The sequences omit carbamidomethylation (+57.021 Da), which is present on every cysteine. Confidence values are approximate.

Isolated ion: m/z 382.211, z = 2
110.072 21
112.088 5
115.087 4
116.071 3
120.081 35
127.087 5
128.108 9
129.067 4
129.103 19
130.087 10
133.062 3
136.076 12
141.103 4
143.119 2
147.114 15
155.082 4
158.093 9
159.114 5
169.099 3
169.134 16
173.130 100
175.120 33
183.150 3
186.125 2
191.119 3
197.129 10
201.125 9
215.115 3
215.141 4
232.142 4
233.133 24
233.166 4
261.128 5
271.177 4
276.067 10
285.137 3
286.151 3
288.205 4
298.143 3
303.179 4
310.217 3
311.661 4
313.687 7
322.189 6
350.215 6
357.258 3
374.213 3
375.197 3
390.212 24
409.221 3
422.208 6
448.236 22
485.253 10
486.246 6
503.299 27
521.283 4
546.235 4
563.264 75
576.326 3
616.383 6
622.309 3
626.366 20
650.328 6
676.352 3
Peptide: M(+15.99)LLSAGR
Est. probability: 99%
Chemical formula: C31H58N10O10S
Calculated monoisotopic mass: 762.4058 Da
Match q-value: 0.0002
Protein: WD repeat-containing protein 43 (WDR43, Q15061)
Position in protein: 182-188
Measured neutral mass: 762.407 Da
Order not shown by the fragments: none
Matched peaks:
175.120	y1
232.142	y2
303.179	y3
390.212	y4
503.299	y5
616.383	y6
261.128	b2
374.213	b3
158.093	y1-17
215.115	y2-17
286.151	y3-17
197.129	b2-64
233.133	a2
350.215	precursor-64^2
112.088	imm R-17

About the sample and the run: The sample is from Homo sapiens. Sample details: material: integrin adhesion complexes from keratinocytes; time: 72 h culture; extract: DTBP-crosslinked integrin adhesion complex isolation, in-gel trypsin digestion. Digestion enzyme: trypsin. The mass spectrometer was Q Exactive HF.